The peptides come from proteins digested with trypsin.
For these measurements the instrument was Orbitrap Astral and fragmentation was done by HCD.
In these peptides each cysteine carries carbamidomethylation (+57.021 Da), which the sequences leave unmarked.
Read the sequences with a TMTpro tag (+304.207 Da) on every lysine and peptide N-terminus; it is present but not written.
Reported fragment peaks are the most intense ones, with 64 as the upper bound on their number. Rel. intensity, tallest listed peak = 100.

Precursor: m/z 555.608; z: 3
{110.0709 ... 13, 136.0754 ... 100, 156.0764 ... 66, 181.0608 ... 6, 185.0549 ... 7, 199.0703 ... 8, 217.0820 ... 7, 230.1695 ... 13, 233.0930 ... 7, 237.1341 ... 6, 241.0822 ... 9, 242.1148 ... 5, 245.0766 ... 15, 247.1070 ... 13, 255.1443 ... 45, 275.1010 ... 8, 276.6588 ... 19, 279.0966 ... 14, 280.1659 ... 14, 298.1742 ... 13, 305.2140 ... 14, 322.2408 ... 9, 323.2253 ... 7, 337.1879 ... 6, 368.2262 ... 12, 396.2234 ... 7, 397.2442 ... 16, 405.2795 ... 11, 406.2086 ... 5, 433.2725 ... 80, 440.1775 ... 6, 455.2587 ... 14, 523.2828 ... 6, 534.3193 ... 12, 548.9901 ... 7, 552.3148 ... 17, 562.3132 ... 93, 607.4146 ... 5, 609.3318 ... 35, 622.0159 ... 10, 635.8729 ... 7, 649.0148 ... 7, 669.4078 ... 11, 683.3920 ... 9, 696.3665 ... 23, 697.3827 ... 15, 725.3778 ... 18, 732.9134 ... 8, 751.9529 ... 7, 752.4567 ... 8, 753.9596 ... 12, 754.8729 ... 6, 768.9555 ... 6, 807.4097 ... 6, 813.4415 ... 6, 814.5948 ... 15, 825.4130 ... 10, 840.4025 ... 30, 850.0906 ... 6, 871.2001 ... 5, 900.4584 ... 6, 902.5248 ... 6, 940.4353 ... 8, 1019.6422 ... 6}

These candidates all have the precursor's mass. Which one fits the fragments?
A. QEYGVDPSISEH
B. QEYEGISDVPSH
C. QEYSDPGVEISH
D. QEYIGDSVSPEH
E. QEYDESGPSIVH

The peptide is QEYDESGPSIVH (E). Tally of matched b and y ions: 5 for A, 6 for B, 5 for C, 5 for D and 14 for E.

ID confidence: secure
Fragment annotation: y(1) (156.0764), y(2) (255.1443), y(3) (368.2262), y(4) (455.2587), y(5) (552.3148), y(5)++ (276.6588), y(6) (609.3318), y(7) (696.3665), y(8) (825.4130), y(9) (940.4353), b(1) (433.2725), b(2) (562.3132), b(3) (725.3778), b(4) (840.4025), y(2)-H2O (237.1341), a(1) (405.2795), a(2) (534.3193), a(3) (697.3827), internal ES-H2O (199.0703), internal ES (217.0820), internal SGP (242.1148), internal DE (245.0766), internal YD (279.0966), internal PSI-H2O (280.1659), internal PSI (298.1742), internal PSIV (397.2442), imm. H (110.0709), imm. Y (136.0754), tag ion (305.2140)